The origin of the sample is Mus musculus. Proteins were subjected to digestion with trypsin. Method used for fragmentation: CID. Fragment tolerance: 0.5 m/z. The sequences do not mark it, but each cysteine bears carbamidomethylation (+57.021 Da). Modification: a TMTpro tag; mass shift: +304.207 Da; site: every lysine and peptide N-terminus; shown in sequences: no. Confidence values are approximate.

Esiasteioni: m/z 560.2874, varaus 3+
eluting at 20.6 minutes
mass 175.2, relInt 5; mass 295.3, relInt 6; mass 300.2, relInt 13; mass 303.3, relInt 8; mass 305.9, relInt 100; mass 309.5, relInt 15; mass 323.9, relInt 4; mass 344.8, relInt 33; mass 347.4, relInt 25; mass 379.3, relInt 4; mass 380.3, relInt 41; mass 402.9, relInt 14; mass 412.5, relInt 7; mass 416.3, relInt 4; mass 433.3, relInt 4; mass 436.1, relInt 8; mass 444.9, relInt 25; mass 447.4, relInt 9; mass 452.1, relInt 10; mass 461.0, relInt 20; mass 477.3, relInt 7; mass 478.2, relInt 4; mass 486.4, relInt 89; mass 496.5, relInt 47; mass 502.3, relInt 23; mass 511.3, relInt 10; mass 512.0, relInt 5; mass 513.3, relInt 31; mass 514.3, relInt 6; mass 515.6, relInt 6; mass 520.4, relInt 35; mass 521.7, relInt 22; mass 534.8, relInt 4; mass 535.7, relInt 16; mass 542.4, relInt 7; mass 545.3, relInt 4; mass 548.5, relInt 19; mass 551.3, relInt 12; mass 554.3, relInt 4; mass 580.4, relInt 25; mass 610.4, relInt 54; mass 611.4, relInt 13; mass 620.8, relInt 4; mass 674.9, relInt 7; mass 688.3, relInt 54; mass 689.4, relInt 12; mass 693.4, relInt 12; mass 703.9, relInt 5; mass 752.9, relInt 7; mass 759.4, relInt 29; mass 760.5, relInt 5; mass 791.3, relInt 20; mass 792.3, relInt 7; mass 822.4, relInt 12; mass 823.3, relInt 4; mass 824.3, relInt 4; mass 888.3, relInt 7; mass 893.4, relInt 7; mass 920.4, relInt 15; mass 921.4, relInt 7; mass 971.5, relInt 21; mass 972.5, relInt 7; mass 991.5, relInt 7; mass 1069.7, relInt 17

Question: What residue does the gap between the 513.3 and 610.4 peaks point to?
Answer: Peak-to-peak difference 97.1; matches proline (P), residue mass 97.1.

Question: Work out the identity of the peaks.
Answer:
ion	m/z
y1 +R	175.2
y2 +Q	303.3
y3 +L	416.3
y4 +P	513.3
y5 +P	610.4
y5²⁺	305.9
y6 +T(ph)	791.3
y7 +E	920.4
y7²⁺	461.0
y8 +A	991.5
y8²⁺	496.5
y10²⁺ +PA	580.4
b2 +GA	433.3
b3 +S	520.4
b4²⁺ +P	309.5
b5 +A	688.3
b5²⁺	344.8
b6 +A	759.4
b6²⁺	380.3
b7 +E	888.3
b7²⁺	444.9
b8 +T(ph)	1069.7
b8²⁺	535.7
b12²⁺	752.9
y6-H3PO4	693.4
y6-H3PO4²⁺	347.4
y7-H3PO4	822.4
y8-H3PO4	893.4
y8-H3PO4²⁺	447.4
b3-H2O	502.3
b8-H3PO4	971.5
b8-H3PO4²⁺	486.4
b9-H3PO4²⁺	534.8
b12-H3PO4²⁺	703.9
y4 13C	514.3
y5 13C	611.4
b5 13C	689.4
b6 13C	760.5
y6 13C	792.3
y7-H3PO4 13C	823.3
y7 13C	921.4
b8-H3PO4 13C	972.5

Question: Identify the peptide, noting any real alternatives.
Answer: GASPAAET(ph)PPLQR, very strong

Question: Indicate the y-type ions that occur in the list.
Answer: y1, y2, y3, y4, y5, y6, y7, y8 and y10.

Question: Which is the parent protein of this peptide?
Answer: Epidermal growth factor receptor kinase substrate 8-like protein 1 (Eps8l1, Q8R5F8), residues 180 to 192.